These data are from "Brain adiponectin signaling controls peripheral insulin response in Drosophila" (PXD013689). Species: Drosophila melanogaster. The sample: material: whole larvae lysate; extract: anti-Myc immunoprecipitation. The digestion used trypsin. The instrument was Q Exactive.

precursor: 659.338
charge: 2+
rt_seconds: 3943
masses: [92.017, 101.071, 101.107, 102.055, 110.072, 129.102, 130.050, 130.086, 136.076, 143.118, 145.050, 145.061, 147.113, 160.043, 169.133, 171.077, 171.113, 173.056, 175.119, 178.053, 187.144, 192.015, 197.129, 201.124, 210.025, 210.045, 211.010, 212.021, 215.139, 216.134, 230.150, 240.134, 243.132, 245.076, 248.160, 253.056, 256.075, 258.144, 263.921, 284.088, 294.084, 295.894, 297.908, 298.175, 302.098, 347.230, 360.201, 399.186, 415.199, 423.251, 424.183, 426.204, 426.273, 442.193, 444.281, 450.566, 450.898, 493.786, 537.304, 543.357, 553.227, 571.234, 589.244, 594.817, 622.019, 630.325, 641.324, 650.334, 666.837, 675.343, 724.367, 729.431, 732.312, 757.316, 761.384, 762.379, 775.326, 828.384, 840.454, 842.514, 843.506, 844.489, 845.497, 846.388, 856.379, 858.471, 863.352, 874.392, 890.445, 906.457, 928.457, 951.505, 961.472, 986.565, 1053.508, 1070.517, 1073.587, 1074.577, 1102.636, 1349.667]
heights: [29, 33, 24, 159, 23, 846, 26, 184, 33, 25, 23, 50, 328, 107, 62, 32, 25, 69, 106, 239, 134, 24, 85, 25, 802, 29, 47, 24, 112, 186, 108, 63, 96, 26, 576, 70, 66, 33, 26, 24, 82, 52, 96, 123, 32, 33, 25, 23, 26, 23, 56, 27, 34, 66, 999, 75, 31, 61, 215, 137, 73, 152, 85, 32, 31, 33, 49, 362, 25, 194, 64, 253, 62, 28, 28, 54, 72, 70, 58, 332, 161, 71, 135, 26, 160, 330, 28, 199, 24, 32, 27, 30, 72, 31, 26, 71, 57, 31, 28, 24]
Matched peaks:
y1 +K: 147.11
y2 +T: 248.16
y3 +V: 347.23
y4 +P: 444.28
y5 +V: 543.36
y6 +W: 729.43
y7 +E: 858.47
y8 +K: 986.57
y8(2+): 493.79
y9 +S: 1073.59
y9(2+): 537.30
y10(2+) +D: 594.82
b2 +ED: 245.08
b5 +SKE: 589.24
b6 +W: 775.33
b7 +V: 874.39
b9 +PV: 1070.52
y1-H2O: 129.10
y1-NH3: 130.09
y2-H2O: 230.15
y4-H2O: 426.27
y7-H2O: 840.45
b4-H2O: 442.19
b5-H2O: 571.23
b6-H2O: 757.32
b7-H2O: 856.38
a1: 102.06
precursor-H2O(2+): 650.33
int VP-CO: 169.13
int VP: 197.13
int VT: 201.12
int SK: 216.13
int KE-H2O: 240.13
int KE: 258.14
int PVT: 298.18
int EWV: 415.20
imm(K): 101.11
Top hit: EDSKEWVPVTK
Probability correct: 99%
Alternative assignments: none close
Monoisotopic mass: 1316.6612 Da | Explained intensity: 58% | Bonds covered: 10 of 10 | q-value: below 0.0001 | Species: Drosophila melanogaster | Residues the ladder does not order: none